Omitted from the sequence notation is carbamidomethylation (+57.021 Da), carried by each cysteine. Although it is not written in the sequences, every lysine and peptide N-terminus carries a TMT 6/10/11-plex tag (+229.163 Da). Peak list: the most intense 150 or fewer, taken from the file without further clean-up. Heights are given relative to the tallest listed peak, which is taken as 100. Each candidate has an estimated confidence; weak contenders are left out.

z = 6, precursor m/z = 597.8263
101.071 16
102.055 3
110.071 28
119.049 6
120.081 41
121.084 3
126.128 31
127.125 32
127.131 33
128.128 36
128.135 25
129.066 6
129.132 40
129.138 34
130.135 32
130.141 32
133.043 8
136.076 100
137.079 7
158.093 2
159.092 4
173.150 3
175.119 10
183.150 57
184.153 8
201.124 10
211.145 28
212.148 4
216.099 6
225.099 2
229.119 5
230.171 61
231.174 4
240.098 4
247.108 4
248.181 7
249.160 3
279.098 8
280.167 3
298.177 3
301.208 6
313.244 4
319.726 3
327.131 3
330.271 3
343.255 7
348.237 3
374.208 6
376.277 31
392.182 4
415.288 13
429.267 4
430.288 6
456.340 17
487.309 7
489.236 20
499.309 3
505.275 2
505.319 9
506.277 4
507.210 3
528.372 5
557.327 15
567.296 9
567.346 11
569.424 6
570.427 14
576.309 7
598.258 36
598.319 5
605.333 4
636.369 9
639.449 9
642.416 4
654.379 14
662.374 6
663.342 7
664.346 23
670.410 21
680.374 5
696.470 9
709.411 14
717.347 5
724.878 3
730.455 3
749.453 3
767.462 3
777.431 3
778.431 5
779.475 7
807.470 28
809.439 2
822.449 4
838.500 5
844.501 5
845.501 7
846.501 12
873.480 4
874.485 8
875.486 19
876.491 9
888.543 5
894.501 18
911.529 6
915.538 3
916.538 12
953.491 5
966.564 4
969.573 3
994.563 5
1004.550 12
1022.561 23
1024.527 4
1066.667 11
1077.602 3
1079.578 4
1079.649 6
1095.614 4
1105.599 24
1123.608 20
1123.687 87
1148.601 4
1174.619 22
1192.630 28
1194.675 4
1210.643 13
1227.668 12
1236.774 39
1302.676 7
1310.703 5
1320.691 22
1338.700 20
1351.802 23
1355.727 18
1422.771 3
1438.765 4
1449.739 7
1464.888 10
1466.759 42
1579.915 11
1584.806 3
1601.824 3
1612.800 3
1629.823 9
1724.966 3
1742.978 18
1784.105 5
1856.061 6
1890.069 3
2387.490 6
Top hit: AQQIHSQTSQQYPLYDLDLGKFGEK
Confidence in the match: 0.99
Molecular formula: C153[13C]12H256N37[15N]3O48
Calculated mass: 3580.9134 Da
Precursor error: +0.2 ppm
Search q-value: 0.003
Protein: Desmoplakin (DSP, P15924)
Location: 835-859
Species: Homo sapiens
Observed mass: 3580.914 Da
Order not shown by the fragments: F22-G23
Peaks accounted for:
y_1	376.277
y_2	505.319
y_4	709.411
y_5	1066.667
y_6	1123.687
y_7	1236.774
y_8	1351.802
y_9	1464.888
y_10	1579.915
y_11	1742.978
y_12	1856.061
b_1	301.208
b_2	429.267
b_3	557.327
b_4	670.410
b_5	807.470
b_6	894.501
b_7	1022.561
b_8	1123.608
b_9	1210.643
b_10	1338.700
b_11	1466.759
b_12	1629.823
y_2-H2O	487.309
y_11-H2O	1724.966
b_7-H2O	1004.550
b_8-H2O	1105.599
b_9-H2O	1192.630
b_10-H2O	1320.691
b_11-NH3	1449.739
b_11-H2O 2+	724.878
b_12-NH3	1612.800
a_4	642.416
a_5	779.475
a_7	994.563
a_8	1095.614
a_10	1310.703
a_11	1438.765
a_12	1601.824
int PL-CO	183.150
int DL-CO	201.124
int PL	211.145
int SQ	216.099
int HS	225.099
int DL	229.119
int YD	279.098
int YPL	374.208
int LYD	392.182
int GK	415.288
int PLYD	489.236
int YDLD	507.210
int LGK	528.372
int PLYDLD	717.347
imm(Q)	101.071
imm(E)	102.055
imm(H)	110.071
imm(F)	120.081
imm(Y)	136.076
tag ion	230.171
reporter	126.128
reporter	127.125
reporter	127.131
reporter	128.128
reporter	128.135
reporter	129.132
reporter	129.138
reporter	130.135
reporter	130.141
imm(F) 13C	121.084
imm(Y) 13C	137.079
int PL-CO 13C	184.153
int PL 13C	212.148
tag ion 13C	231.174

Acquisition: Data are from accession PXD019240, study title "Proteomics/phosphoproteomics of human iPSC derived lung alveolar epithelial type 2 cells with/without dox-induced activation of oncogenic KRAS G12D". The sample under study is from Homo sapiens. The sample: strain: iPSC line with NKX2-1 GFP and SFTPC tdTomato reporters; material: iPSC-derived alveolar epithelial type 2 cells; genotype: doxycycline-inducible KRAS G12D in AAVS1; extract: whole proteome; tmt mix: doxycycline vs vehicle. Proteins were proteolysed with trypsin. Measurements were performed with Q Exactive HF-X as the instrument. Processing: isotope clusters collapsed and converted to charge 1; other peaks left as measured.